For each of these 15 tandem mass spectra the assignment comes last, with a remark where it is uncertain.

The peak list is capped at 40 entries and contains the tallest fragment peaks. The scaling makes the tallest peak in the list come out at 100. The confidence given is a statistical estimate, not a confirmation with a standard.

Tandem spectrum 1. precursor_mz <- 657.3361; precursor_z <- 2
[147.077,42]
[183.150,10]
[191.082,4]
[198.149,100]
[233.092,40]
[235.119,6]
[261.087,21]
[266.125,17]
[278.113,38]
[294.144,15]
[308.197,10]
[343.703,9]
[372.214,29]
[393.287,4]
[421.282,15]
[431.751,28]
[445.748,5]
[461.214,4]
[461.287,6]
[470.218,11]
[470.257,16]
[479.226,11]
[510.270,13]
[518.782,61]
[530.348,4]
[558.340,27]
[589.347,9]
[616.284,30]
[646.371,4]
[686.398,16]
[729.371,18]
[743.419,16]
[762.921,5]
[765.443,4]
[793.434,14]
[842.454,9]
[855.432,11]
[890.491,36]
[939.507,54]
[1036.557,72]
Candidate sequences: unknown

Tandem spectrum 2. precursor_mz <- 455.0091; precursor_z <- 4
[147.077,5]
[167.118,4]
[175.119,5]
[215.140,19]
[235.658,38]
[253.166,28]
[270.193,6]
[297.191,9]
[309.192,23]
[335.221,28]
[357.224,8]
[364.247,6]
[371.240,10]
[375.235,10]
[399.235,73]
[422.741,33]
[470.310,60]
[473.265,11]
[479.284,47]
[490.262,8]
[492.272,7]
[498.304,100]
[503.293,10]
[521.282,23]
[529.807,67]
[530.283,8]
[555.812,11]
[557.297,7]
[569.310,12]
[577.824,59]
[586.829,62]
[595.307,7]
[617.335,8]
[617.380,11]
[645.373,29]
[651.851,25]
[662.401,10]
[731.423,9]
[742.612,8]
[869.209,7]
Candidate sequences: not identified

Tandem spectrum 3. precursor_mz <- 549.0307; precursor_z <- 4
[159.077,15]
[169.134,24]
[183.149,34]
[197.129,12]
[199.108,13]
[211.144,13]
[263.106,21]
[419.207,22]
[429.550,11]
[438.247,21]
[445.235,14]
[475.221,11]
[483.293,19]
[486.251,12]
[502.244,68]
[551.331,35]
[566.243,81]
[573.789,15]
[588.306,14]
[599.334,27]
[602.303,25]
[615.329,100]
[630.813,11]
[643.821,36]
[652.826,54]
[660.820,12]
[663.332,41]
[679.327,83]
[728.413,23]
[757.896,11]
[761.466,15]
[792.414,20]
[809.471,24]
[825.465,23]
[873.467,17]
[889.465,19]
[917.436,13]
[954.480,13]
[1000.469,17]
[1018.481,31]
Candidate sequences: unidentified

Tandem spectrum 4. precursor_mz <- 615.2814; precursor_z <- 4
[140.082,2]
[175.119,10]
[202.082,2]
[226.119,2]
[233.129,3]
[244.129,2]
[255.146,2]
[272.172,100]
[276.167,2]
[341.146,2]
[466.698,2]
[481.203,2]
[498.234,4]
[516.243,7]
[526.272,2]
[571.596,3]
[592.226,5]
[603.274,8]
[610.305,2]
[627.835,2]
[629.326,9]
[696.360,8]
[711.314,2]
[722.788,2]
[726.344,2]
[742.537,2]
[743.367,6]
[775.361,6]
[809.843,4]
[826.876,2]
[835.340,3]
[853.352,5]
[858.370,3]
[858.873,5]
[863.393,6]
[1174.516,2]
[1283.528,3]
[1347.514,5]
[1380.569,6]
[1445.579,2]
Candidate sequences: no reliable match

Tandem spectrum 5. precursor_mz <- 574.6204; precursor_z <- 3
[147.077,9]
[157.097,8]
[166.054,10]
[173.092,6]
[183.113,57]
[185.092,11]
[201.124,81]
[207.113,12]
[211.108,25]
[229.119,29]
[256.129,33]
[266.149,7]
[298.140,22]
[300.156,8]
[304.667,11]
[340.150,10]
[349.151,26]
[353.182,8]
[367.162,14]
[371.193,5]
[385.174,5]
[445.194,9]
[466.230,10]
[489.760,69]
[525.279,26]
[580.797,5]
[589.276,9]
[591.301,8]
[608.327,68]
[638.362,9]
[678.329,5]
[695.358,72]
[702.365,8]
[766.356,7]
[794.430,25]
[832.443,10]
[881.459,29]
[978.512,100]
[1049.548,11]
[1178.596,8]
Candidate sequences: no reliable match

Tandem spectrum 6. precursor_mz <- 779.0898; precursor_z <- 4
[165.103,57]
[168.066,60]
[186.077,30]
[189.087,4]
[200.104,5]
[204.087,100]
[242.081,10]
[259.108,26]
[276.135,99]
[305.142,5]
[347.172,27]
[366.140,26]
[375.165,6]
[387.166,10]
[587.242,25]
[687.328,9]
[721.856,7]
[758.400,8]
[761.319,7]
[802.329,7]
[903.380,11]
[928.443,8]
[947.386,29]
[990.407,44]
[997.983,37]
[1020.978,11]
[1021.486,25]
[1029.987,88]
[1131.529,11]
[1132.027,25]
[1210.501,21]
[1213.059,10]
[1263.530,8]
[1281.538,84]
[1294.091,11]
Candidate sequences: no peptide assigned

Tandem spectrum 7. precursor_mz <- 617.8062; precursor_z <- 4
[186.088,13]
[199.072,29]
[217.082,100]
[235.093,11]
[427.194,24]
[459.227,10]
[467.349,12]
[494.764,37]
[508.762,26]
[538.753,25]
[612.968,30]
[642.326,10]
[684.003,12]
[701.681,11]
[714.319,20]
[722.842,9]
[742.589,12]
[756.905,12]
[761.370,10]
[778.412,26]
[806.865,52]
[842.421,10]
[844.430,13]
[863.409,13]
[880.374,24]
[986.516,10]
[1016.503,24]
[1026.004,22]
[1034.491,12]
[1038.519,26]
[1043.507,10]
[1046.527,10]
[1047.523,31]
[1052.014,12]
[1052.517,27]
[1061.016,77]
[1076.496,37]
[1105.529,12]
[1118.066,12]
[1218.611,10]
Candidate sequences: no peptide assigned

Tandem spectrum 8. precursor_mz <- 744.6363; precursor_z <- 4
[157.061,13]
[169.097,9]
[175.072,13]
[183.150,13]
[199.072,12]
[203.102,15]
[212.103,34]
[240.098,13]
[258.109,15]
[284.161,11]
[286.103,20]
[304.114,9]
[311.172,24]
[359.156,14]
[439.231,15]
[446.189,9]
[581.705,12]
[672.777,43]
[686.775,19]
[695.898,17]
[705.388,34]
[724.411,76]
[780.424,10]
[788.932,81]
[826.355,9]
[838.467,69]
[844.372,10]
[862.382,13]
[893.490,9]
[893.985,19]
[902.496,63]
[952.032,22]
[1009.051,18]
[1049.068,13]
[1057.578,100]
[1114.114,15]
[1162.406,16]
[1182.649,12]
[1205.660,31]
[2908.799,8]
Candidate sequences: no peptide assigned

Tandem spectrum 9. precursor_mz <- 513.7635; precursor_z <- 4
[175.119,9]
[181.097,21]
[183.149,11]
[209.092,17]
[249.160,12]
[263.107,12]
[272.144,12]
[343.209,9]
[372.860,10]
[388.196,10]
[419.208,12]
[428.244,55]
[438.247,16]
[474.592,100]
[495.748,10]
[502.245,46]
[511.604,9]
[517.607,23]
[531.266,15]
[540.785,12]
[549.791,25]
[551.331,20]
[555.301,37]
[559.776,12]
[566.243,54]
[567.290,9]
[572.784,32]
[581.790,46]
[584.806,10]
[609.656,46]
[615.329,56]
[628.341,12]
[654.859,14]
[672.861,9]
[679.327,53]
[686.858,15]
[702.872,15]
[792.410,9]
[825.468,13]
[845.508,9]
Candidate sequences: no peptide assigned

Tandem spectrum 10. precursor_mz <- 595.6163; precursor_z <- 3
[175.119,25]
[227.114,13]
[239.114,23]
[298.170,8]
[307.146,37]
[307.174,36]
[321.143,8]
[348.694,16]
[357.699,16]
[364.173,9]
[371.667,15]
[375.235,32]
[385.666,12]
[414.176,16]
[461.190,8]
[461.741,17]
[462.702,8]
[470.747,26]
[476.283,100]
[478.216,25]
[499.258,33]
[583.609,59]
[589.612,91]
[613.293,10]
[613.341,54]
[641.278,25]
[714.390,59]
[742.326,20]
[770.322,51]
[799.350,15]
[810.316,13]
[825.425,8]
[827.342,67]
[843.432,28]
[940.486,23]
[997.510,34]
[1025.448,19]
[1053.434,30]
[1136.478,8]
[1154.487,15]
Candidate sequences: no confident match

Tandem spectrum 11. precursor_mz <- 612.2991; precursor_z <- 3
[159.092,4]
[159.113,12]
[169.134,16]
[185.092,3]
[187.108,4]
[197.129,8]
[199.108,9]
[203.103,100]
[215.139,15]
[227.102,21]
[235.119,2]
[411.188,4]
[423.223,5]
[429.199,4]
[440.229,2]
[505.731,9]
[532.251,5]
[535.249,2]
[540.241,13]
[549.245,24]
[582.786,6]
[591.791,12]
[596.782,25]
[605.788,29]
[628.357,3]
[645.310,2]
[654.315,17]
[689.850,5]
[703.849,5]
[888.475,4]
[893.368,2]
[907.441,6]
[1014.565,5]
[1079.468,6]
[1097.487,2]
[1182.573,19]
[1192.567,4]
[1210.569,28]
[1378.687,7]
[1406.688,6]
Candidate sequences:
* ITDPPTPDGSPNITSVSH, probability 60%
Ion assignments: 197.129 -> b2-H2O, 215.139 -> b2, 411.188 -> internal TDPP, 596.782 -> y12-H2O^2+, 605.788 -> y12^2+, 1210.569 -> y12, 1378.687 -> a14, 1406.688 -> b14

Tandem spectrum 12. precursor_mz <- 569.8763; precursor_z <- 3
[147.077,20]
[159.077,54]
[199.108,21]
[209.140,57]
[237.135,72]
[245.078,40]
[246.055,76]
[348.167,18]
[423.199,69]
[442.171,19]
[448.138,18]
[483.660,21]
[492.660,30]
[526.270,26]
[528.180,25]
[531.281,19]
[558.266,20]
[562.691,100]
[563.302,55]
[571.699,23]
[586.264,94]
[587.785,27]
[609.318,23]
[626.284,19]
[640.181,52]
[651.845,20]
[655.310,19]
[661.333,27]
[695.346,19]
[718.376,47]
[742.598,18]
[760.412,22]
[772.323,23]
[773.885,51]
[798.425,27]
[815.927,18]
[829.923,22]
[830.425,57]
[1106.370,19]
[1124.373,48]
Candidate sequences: not identified

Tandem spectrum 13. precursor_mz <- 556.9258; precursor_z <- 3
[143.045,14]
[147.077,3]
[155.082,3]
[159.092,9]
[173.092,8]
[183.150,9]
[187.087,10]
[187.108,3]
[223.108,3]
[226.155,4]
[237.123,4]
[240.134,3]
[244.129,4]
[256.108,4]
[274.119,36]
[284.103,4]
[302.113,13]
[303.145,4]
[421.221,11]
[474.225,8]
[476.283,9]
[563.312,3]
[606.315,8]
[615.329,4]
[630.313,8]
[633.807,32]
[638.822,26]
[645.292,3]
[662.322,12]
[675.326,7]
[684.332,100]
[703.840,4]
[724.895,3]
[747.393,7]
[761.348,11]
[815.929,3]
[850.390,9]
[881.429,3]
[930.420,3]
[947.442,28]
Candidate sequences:
* DWTYRPPSSSRTES, probability 90%
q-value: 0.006
Ion assignments: 159.092 -> imm W, 274.119 -> a2, 284.103 -> b2-H2O, 302.113 -> b2, 421.221 -> internal TYR, 474.225 -> y9^2+, 633.807 -> y11^2+, 675.326 -> y12-H2O^2+, 684.332 -> y12^2+, 850.390 -> y8, 930.420 -> y9-NH3, 947.442 -> y9

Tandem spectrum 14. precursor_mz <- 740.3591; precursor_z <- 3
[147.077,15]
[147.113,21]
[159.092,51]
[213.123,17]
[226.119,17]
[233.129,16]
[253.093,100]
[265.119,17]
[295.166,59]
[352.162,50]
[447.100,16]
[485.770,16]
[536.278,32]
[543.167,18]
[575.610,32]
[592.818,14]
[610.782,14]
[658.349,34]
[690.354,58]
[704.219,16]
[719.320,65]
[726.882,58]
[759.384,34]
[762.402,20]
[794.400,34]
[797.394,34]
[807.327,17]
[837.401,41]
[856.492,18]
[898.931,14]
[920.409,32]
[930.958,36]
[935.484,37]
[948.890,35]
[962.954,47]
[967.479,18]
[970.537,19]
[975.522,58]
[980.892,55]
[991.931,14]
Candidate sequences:
* DHVTNLRKM(ox)GAPEAGMAEYL, probability 55%
Ion assignments: 226.119 -> internal GAP, 253.093 -> b2, 295.166 -> y2, 352.162 -> b3, 797.394 -> b15^2+, 962.954 -> b18^2+

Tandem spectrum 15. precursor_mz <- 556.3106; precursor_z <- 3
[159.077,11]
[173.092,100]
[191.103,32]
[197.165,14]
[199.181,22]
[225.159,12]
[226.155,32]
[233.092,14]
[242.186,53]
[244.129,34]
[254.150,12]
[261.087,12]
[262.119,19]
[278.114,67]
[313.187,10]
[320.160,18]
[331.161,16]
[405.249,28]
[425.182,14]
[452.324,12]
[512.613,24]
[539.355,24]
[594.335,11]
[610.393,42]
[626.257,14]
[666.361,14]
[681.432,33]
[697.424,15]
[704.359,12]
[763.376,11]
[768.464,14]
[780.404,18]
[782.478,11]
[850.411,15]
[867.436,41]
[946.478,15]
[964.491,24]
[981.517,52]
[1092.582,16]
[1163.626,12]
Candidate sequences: no peptide assigned

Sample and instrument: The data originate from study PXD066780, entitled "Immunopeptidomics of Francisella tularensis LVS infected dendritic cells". The study identifies MHC class II peptides from Francisella tularensis presented by mouse bone marrow-derived dendritic cells infected with the LVS strain or its dsbA deletion mutant, with lipopolysaccharide-stimulated uninfected cells as controls. It also compares the proteomes of in vitro cultured LVS and LVS dsbA mutant bacteria by label-free quantitation. The spectra come from peptides that were not subjected to protease digestion. Acquisition was done on Q Exactive.